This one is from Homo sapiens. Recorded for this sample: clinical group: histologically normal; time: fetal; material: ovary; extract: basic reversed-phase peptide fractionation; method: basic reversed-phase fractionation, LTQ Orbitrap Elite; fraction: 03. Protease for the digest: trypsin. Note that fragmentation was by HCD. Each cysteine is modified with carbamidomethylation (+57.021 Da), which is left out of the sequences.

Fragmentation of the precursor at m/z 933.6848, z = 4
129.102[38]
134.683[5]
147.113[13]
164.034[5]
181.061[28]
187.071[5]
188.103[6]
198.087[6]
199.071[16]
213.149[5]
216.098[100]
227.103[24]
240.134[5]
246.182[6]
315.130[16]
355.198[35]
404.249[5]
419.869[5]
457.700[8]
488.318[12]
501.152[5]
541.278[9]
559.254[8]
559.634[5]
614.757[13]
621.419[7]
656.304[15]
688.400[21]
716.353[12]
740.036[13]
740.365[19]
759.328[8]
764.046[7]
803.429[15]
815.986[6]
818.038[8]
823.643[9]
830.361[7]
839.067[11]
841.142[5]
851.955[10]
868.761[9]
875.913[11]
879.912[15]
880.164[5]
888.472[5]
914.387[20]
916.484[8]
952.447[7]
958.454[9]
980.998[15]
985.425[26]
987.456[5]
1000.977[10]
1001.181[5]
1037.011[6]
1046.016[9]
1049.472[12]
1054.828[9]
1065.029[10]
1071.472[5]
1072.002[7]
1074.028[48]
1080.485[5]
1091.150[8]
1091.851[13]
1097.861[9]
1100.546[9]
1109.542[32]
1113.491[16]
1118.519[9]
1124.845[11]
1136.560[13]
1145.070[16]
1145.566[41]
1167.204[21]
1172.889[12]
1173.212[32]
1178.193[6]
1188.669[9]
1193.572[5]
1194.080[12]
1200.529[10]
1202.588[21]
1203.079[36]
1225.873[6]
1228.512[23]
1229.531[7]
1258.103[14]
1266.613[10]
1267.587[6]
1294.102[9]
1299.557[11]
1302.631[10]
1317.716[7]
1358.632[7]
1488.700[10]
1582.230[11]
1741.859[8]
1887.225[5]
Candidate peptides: {"SQPEKWDEEAQDAAGEEEKEQEKEKDAENKVK": "confident, 99%"}
PTMs: none
Error: +0.5 ppm
Explained intensity: 54%
Protein: Cancer/testis antigen 47A (CT47A1, Q5JQC4)
Location: 252-283
Neutral mass: 3730.710 Da
Residues whose order the peaks leave open: S1-Q2, P3-K5, D7-A10, G15-E16, K19-Q21, K23-K25, A27-E28, N29-K30
What each peak is:
y1	147.113
y2	246.182
y4	488.318
y6	688.400
y7	803.429
y10	1188.669
y11	1317.716
y14^2+	851.955
y15^2+	916.484
y16^2+	980.998
y18^2+	1074.028
y18^3+	716.353
y19^2+	1109.542
y19^3+	740.036
y20^2+	1145.070
y21^2+	1202.588
y22^2+	1266.613
y26^2+	1488.700
y27^3+	1054.828
y30^3+	1172.889
y30^4+	879.912
b2	216.098
b10	1200.529
y1-H2O	129.102
y17-NH3^2+	1037.011
y18-H2O^2+	1065.029
y19-H2O^2+	1100.546
y20-NH3^2+	1136.560
y21-H2O^2+	1193.572
y21-NH3^2+	1194.080
y22-NH3^2+	1258.103
b2-H2O	198.087
b2-NH3	199.071
a2	188.103
internal AQD	315.130
internal PEK	355.198
internal PEKW	541.278
internal EKWD	559.254
internal PEKWD	656.304
y19^3+ isotope	740.365
y30^4+ isotope	880.164
y20^2+ isotope	1145.566